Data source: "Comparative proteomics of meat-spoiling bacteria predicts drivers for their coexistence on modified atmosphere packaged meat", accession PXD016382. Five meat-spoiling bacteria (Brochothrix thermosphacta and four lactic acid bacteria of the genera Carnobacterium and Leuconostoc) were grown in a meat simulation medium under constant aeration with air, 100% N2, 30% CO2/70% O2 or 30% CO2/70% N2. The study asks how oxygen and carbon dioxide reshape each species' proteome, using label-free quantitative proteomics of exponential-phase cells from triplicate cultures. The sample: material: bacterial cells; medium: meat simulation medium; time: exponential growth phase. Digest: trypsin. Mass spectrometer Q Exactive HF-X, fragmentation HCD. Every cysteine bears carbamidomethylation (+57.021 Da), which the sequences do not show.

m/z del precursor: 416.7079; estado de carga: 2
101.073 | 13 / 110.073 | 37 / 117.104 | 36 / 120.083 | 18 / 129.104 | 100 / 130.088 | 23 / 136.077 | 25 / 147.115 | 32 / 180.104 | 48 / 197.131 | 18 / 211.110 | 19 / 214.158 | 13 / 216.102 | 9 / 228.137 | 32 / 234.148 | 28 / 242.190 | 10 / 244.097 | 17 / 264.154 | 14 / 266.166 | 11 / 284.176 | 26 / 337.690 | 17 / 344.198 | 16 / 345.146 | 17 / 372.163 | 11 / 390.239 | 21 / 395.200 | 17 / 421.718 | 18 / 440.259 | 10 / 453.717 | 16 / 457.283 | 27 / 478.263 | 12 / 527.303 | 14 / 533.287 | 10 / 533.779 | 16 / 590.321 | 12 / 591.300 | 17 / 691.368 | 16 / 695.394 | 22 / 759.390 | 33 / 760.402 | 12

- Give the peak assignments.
  110.073 imm. H | 120.083 imm. F | 129.104 y1-H2O | 130.088 y1-NH3 | 147.115 y1 | 234.148 y2 | 264.154 y5++ | 337.690 y6++ | 390.239 y4 | 527.303 y5

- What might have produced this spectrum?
  - (carb)-DFHGVSK (85%)
- anything else (15%)

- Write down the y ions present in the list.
  y1, y2, y4, y5 and y6.